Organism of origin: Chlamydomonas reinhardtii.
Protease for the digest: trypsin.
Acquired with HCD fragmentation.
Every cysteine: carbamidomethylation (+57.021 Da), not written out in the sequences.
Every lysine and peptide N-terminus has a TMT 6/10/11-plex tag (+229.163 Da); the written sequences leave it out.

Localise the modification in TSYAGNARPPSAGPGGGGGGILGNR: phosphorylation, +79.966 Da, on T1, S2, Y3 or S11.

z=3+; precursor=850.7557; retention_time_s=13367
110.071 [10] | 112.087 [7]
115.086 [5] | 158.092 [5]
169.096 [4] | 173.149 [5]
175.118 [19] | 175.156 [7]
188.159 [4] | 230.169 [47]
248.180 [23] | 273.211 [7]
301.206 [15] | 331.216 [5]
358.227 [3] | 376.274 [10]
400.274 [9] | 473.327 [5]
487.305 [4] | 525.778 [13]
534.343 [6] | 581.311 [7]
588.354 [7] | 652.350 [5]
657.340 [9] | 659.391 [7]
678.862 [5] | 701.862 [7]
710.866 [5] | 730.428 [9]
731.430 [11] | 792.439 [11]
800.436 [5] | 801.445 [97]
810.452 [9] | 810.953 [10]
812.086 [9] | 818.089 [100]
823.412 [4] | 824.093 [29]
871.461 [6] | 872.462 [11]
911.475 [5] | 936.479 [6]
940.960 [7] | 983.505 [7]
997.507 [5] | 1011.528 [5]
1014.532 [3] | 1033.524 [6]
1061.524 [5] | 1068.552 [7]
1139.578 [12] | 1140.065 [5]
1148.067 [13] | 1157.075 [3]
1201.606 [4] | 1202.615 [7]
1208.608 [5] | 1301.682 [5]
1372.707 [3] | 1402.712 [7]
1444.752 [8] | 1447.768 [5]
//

A fit to b8++ at 525.778, b3 at 581.311 and b4 at 652.350 is obtained with S11 and not with Y3. The signal assigned to b8++ at 525.778, b3 at 581.311 and b4 at 652.350 is compatible with S11 and not with S2. b1 at 331.216, b8++ at 525.778 and b3 at 581.311 can be explained by S11 but not by T1. S11 carries the modification: TSYAGNARPPS[Phospho]AGPGGGGGGILGNR.

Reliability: 0.99
What each peak is: 112.087: R-NH3 immonium, 158.092: y1-NH3, 175.118: y1, 230.169: whole tag, 331.216: b1, 525.778: b8++, 581.311: b3, 652.350: b4, 657.340: b11-H3PO4++, 701.862: y17-H3PO4++, 800.436: y9, 818.089: parent-H3PO4+++, 823.412: b6, 936.479: y22-H3PO4++, 940.960: b20-H3PO4++, 997.507: b21-H3PO4++, 1011.528: y12, 1033.524: b8-NH3, 1061.524: y24-H3PO4++, 1068.552: y13, 1139.578: y14, 1208.608: y15-H3PO4, 1402.712: y17-H3PO4